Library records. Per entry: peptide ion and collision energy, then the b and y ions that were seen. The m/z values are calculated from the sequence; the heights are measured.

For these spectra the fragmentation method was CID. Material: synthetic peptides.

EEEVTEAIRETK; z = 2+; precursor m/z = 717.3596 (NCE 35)
#1 248.160, 22 y2+
#2 259.092, 5 b2+
#3 359.216, 10 y6++
#4 377.203, 2 y3+
#5 388.135, 23 b3+
#6 474.261, 8 y8++
#7 487.203, 4 b4+
#8 523.796, 17 y9++
#9 529.262, 1 b9++
#10 533.304, 43 y4+
#11 588.251, 50 b5+
#12 588.317, 50 y10++
#13 593.783, 1 b10++
#14 644.307, 5 b11++
#15 646.388, 29 y5+
#16 652.838, 34 y11++
#17 717.294, 1 b6+
#18 717.425, 1 y6+
#19 788.331, 6 b7+
#20 846.468, 36 y7+
#21 901.415, 4 b8+
#22 947.516, 100 y8+
#23 1046.584, 42 y9+
#24 1057.516, 11 b9+
#25 1175.627, 19 y10+
#26 1186.559, 45 b10+
#27 1287.606, 19 b11+
#28 1304.669, 1 y11+

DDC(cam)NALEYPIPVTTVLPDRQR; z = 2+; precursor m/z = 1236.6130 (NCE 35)
#1 391.092, 1 b3+
#2 459.279, 8 y3+
#3 505.135, 1 b4+
#4 574.306, 1 y4+
#5 576.172, 2 b5+
#6 641.367, 3 y11++
#7 671.358, 2 y5+
#8 689.256, 1 b6+
#9 697.909, 1 y12++
#10 746.436, 3 y13++
#11 784.442, 1 y6+
#12 818.299, 1 b7+
#13 827.967, 27 y14++
#14 883.511, 1 y7+
#15 892.489, 1 y15++
#16 949.031, 2 y16++
#17 981.362, 1 b8+
#18 984.549, 5 y17++
#19 984.559, 5 y8+
#20 1041.571, 3 y18++
#21 1078.415, 1 b9+
#22 1085.528, 1 b19++
#23 1085.606, 1 y9+
#24 1121.586, 100 y19++
#25 1149.557, 1 b20++
#26 1179.099, 65 y20++
#27 1184.675, 1 y10+
#28 1191.499, 5 b10+
#29 1281.727, 3 y11+
#30 1288.551, 1 b11+
#31 1387.620, 1 b12+
#32 1394.811, 1 y12+
#33 1488.667, 1 b13+
#34 1491.864, 2 y13+
#35 1589.715, 1 b14+
#36 1654.927, 1 y14+
#37 1688.784, 1 b15+
#38 1783.970, 1 y15+
#39 1801.868, 1 b16+
#40 1897.054, 1 y16+
#41 1898.920, 1 b17+
#42 1968.091, 1 y17+

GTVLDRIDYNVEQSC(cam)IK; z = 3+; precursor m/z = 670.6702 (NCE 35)
#1 254.133, 1 y4++
#2 258.145, 2 b3+
#3 260.197, 2 y2+
#4 318.163, 1 y5++
#5 321.682, 1 b6++
#6 371.229, 3 b4+
#7 378.224, 1 b7++
#8 382.684, 4 y6++
#9 420.228, 8 y3+
#10 432.218, 7 y7++
#11 435.738, 3 b8++
#12 486.256, 2 b5+
#13 489.240, 5 y8++
#14 507.260, 22 y4+
#15 517.269, 4 b9++
#16 570.771, 12 y9++
#17 574.291, 22 b10++
#18 623.825, 76 b11++
#19 628.285, 4 y10++
#20 635.318, 40 y5+
#21 642.357, 11 b6+
#22 684.827, 1 y11++
#23 688.346, 13 b12++
#24 752.376, 14 b13++
#25 755.441, 6 b7+
#26 762.877, 5 y12++
#27 764.361, 100 y6+
#28 795.892, 8 b14++
#29 820.391, 26 y13++
#30 863.429, 18 y7+
#31 870.468, 12 b8+
#32 875.907, 4 b15++
#33 876.933, 25 y14++
#34 926.467, 20 y15++
#35 932.449, 20 b16++
#36 976.991, 6 y16++
#37 977.472, 8 y8+
#38 1033.531, 6 b9+
#39 1140.535, 2 y9+
#40 1147.574, 9 b10+
#41 1246.643, 6 b11+
#42 1255.562, 1 y10+
#43 1375.685, 1 b12+
#44 1503.744, 1 b13+

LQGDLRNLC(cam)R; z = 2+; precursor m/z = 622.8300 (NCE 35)
#1 175.119, 1 y1+
#2 242.150, 2 b2+
#3 299.171, 1 b3+
#4 335.150, 2 y2+
#5 342.195, 1 b6++
#6 359.693, 2 y5++
#7 399.217, 2 b7++
#8 414.198, 1 b4+
#9 416.235, 100 y6++
#10 448.234, 3 y3+
#11 473.748, 2 y7++
#12 502.259, 3 y8++
#13 527.282, 2 b5+
#14 562.277, 9 y4+
#15 566.288, 5 y9++
#16 683.383, 3 b6+
#17 718.378, 1 y5+
#18 797.426, 2 b7+
#19 831.462, 2 y6+
#20 910.510, 3 b8+
#21 946.489, 1 y7+
#22 1003.510, 1 y8+
#23 1070.541, 6 b9+
#24 1131.569, 1 y9+

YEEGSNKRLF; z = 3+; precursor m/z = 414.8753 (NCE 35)
#1 166.086, 1 y1+
#2 279.170, 1 y2+
#3 282.187, 1 y4++
#4 293.113, 15 b2+
#5 339.208, 1 y5++
#6 382.724, 1 y6++
#7 411.235, 1 y7++
#8 422.156, 1 b3+
#9 435.271, 2 y3+
#10 475.756, 100 y8++
#11 479.177, 1 b4+
#12 482.728, 1 b8++
#13 539.270, 1 b9++
#14 540.278, 37 y9++
#15 563.366, 1 y4+
#16 566.209, 1 b5+
#17 677.409, 1 y5+
#18 680.252, 1 b6+
#19 764.441, 1 y6+
#20 808.347, 1 b7+
#21 821.463, 1 y7+
#22 950.505, 1 y8+
#23 964.448, 1 b8+
#24 1079.548, 1 y9+

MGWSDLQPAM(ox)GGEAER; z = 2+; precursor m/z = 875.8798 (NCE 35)
#1 304.162, 1 y2+
#2 375.149, 3 b3+
#3 375.199, 3 y3+
#4 462.181, 1 b4+
#5 504.241, 1 y4+
#6 531.238, 1 y10++
#7 561.263, 1 y5+
#8 577.208, 4 b5+
#9 618.284, 8 y6+
#10 645.293, 1 y12++
#11 690.292, 8 b6+
#12 765.320, 3 y7+
#13 781.849, 4 y14++
#14 810.360, 1 y15++
#15 818.350, 34 b7+
#16 836.357, 4 y8+
#17 915.403, 1 b8+
#18 933.409, 100 y9+
#19 986.440, 2 b9+
#20 1061.468, 18 y10+
#21 1133.475, 4 b10+
#22 1174.552, 7 y11+
#23 1190.497, 1 b11+
#24 1247.518, 1 b12+
#25 1289.579, 3 y12+
#26 1376.561, 5 b13+
#27 1376.611, 5 y13+
#28 1447.598, 1 b14+
#29 1562.690, 1 y14+
#30 1576.641, 2 b15+

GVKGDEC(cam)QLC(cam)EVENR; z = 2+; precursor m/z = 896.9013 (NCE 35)
#1 289.162, 7 y2+
#2 342.214, 2 b4+
#3 418.204, 13 y3+
#4 457.241, 11 b5+
#5 494.232, 1 b9++
#6 517.273, 19 y4+
#7 524.248, 2 y8++
#8 574.247, 1 b10++
#9 586.283, 12 b6+
#10 604.263, 2 y9++
#11 646.315, 19 y5+
#12 726.298, 3 y11++
#13 746.314, 7 b7+
#14 754.809, 2 y12++
#15 806.346, 56 y6+
#16 809.845, 6 b14++
#17 818.856, 100 y13++
#18 868.391, 15 y14++
#19 874.372, 15 b8+
#20 919.430, 28 y7+
#21 987.456, 16 b9+
#22 1047.489, 15 y8+
#23 1147.487, 9 b10+
#24 1207.519, 42 y9+
#25 1276.530, 13 b11+
#26 1336.562, 28 y10+
#27 1375.598, 15 b12+
#28 1451.589, 8 y11+
#29 1504.641, 13 b13+
#30 1508.610, 47 y12+
#31 1618.684, 4 b14+
#32 1636.705, 2 y13+

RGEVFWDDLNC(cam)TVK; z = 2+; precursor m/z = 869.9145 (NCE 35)
#1 246.181, 1 y2+
#2 343.172, 9 b3+
#3 347.229, 2 y3+
#4 425.210, 2 y7++
#5 442.241, 13 b4+
#6 445.711, 1 b7++
#7 482.724, 3 y8++
#8 503.225, 3 b8++
#9 507.260, 9 y4+
#10 559.767, 2 b9++
#11 575.763, 1 y9++
#12 589.309, 22 b5+
#13 616.788, 8 b10++
#14 621.302, 7 y5+
#15 649.298, 2 y10++
#16 696.804, 7 b11++
#17 734.387, 76 y6+
#18 747.328, 8 b12++
#19 763.353, 5 y12++
#20 775.389, 24 b6+
#21 796.862, 6 b13++
#22 849.413, 67 y7+
#23 890.416, 66 b7+
#24 964.440, 10 y8+
#25 1005.442, 100 b8+
#26 1118.526, 23 b9+
#27 1150.520, 13 y9+
#28 1232.569, 18 b10+
#29 1297.588, 5 y10+
#30 1392.600, 8 b11+
#31 1396.657, 5 y11+
#32 1493.648, 9 b12+
#33 1525.699, 1 y12+
#34 1582.721, 4 y13+
#35 1592.716, 19 b13+

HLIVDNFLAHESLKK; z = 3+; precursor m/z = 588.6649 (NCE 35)
#1 238.166, 1 y4++
#2 251.150, 20 b2+
#3 275.208, 1 y2+
#4 289.668, 1 b5++
#5 364.234, 5 b3+
#6 371.216, 4 y6++
#7 388.292, 2 y3+
#8 406.735, 5 y7++
#9 420.224, 4 b7++
#10 463.277, 9 y8++
#11 463.303, 9 b4+
#12 475.324, 24 y4+
#13 512.285, 5 b9++
#14 578.330, 13 b5+
#15 593.833, 1 y10++
#16 604.366, 4 y5+
#17 645.336, 9 b11++
#18 651.346, 7 y11++
#19 688.852, 6 b12++
#20 692.373, 13 b6+
#21 700.880, 27 y12++
#22 741.425, 12 y6+
#23 745.394, 6 b13++
#24 757.422, 100 y13++
#25 809.441, 29 b14++
#26 812.462, 13 y7+
#27 813.964, 28 y14++
#28 839.441, 13 b7+
#29 925.547, 4 y8+
#30 952.525, 5 b8+
#31 1023.562, 4 b9+
#32 1072.615, 1 y9+
#33 1160.621, 1 b10+
#34 1186.658, 1 y10+
#35 1289.664, 1 b11+
#36 1301.685, 1 y11+
#37 1376.696, 1 b12+
#38 1400.753, 1 y12+
#39 1489.780, 1 b13+

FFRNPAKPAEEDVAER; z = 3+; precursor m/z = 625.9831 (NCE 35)
#1 175.119, 1 y1+
#2 188.103, 1 y3++
#3 226.126, 7 b3++
#4 283.148, 2 b4++
#5 295.144, 2 b2+
#6 295.151, 2 y5++
#7 304.162, 2 y2+
#8 331.674, 4 b5++
#9 367.193, 5 b6++
#10 375.199, 7 y3+
#11 424.193, 3 y7++
#12 431.240, 7 b7++
#13 451.245, 8 b3+
#14 474.267, 19 y4+
#15 479.767, 10 b8++
#16 508.238, 93 y9++
#17 515.285, 11 b9++
#18 565.288, 16 b4+
#19 572.286, 26 y10++
#20 579.806, 11 b10++
#21 589.294, 47 y5+
#22 644.328, 5 b11++
#23 656.331, 5 y12++
#24 662.341, 3 b5+
#25 701.841, 15 b12++
#26 713.352, 7 y13++
#27 718.337, 23 y6+
#28 733.378, 70 b6+
#29 751.375, 8 b13++
#30 786.894, 4 b14++
#31 791.403, 8 y14++
#32 847.379, 37 y7+
#33 851.415, 12 b15++
#34 861.473, 100 b7+
#35 864.937, 7 y15++
#36 918.416, 24 y8+
#37 958.526, 1 b8+
#38 1015.469, 73 y9+
#39 1029.563, 1 b9+
#40 1143.564, 3 y10+
#41 1425.697, 1 y13+
#42 1501.743, 1 b13+